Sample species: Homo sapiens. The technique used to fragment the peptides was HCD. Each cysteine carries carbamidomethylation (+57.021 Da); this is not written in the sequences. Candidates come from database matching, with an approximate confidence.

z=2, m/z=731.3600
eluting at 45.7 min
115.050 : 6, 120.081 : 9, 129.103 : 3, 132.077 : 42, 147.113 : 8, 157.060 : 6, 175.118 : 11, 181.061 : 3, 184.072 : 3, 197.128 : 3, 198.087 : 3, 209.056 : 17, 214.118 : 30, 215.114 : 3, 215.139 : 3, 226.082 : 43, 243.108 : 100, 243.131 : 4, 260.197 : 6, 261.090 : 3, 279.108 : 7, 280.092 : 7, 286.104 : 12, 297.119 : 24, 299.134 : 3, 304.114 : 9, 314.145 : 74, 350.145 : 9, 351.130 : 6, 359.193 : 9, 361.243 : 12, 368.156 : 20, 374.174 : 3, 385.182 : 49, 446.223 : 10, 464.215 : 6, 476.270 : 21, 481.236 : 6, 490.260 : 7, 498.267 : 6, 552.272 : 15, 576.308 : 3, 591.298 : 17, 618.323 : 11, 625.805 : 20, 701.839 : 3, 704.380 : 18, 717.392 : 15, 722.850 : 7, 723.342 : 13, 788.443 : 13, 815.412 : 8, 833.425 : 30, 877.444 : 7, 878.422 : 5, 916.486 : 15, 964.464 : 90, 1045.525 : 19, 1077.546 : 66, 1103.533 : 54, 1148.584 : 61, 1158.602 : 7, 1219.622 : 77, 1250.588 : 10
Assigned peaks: b2 243.11, y8 964.46, y11 1219.62, b3 314.15, y9 1077.55, y10 1148.58, b4 385.18, b2-NH3 226.08, y7 833.43, b3-NH3 297.12, y4 476.27, b4-NH3 368.16, y6 704.38, y5 591.30, y3 361.24, y1 147.11, y7-H2O 815.41, parent-NH3++ 722.85, b5 498.27, b5-NH3 481.24, y2 260.20, internal EL 243.13, internal IME 374.17, y1-H2O 129.10, internal ME 261.09, a2 215.11, internal TL 215.14, internal TL-H2O 197.13
Proposed sequence: NQAAIMELDDTLK (0.90)
Mods: none
Calculated monoisotopic mass: 1460.7181 Da
Explained intensity: 64%
Backbone bonds with an ion: 11 of 12
Observed mass: 1460.705 Da